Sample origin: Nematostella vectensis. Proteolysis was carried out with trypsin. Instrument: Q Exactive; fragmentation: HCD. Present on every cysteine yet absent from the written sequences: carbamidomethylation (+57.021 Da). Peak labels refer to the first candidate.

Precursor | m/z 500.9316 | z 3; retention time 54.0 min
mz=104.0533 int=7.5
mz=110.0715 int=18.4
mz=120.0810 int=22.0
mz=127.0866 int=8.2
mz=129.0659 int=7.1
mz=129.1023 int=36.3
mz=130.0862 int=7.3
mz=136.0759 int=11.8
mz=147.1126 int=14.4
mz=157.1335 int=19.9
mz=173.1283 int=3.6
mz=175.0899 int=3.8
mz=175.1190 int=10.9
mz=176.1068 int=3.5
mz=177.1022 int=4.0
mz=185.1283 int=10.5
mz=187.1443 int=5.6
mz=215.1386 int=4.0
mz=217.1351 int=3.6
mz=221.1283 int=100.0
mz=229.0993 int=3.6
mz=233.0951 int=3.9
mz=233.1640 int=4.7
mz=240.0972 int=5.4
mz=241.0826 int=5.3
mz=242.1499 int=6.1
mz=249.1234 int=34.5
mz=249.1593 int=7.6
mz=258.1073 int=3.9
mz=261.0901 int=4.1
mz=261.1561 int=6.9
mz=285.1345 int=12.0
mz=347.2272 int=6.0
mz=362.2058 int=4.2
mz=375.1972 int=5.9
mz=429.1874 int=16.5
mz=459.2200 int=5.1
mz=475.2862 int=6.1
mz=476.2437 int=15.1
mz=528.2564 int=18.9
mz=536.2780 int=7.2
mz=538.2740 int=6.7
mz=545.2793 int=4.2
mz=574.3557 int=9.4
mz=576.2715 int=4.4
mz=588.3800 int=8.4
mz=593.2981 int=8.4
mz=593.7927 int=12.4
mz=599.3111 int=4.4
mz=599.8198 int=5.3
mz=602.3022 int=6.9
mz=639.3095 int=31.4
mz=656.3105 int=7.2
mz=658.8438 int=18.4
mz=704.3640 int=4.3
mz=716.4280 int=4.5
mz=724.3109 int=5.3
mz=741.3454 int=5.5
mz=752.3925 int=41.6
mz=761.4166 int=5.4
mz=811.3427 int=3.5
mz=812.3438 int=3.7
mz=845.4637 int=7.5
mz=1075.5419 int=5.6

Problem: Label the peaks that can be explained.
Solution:
147.1126	y1
347.2272	y3
475.2862	y4
716.4280	y6
845.4637	y7
285.1345	b2
429.1874	b4
528.2564	b5
656.3105	b6
129.1023	y1-H2O
130.0862	y1-NH3
599.8198	y11-H2O++
110.0715	H immonium
120.0810	F immonium

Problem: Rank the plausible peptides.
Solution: HFSGVQEQLQTVK
Estimated confidence: 0.99

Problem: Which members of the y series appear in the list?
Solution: y1, y3, y4, y6 and y7.

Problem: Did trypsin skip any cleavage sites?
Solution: The peptide contains none.

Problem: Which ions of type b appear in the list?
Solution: b2, b4, b5 and b6.

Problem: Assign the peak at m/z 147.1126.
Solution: Identity of m/z 147.1126: y1 - the last residue (K), charge 1+.